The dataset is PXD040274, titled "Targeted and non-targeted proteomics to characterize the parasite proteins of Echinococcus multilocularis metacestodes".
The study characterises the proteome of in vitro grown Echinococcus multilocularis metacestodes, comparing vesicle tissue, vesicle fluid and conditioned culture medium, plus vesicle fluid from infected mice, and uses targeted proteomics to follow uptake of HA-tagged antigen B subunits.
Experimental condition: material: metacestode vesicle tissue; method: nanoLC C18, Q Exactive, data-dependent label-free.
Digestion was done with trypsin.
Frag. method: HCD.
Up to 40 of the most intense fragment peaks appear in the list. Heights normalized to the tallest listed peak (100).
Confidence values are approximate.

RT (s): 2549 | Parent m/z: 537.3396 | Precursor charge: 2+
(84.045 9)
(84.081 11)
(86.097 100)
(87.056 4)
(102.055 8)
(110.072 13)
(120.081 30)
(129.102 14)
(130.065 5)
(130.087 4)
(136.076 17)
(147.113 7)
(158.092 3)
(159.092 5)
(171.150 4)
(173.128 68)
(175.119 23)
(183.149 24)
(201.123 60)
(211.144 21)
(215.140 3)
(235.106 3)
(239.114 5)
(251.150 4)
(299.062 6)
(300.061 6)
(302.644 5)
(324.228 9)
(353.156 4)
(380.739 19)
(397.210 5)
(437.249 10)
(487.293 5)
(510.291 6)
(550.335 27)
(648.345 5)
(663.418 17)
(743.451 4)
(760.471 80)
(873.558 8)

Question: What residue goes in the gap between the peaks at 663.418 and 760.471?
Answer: The peaks are 97.053 apart, matching proline (P) with residue mass 97.053.

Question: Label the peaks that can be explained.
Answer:
175.119	y1
437.249	y3
550.335	y4
663.418	y5
760.471	y6
380.739	y6²⁺
873.558	y7
201.123	b2
158.092	y1-NH3
743.451	y6-NH3
173.128	a2
183.149	int LP-CO
211.144	int LP
324.228	int LLP
487.293	int PLLY
86.097	immonium L/I
136.076	immonium Y

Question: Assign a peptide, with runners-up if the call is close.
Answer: SLLPLLYVR (high, 99%)

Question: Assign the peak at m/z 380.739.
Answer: That peak, m/z 380.739, is y6²⁺: the last 6 residues (PLLYVR), charge 2+.

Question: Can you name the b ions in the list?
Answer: b2.

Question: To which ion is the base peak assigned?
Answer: m/z 86.097 represents immonium L/I, namely the immonium ion of leucine or isoleucine.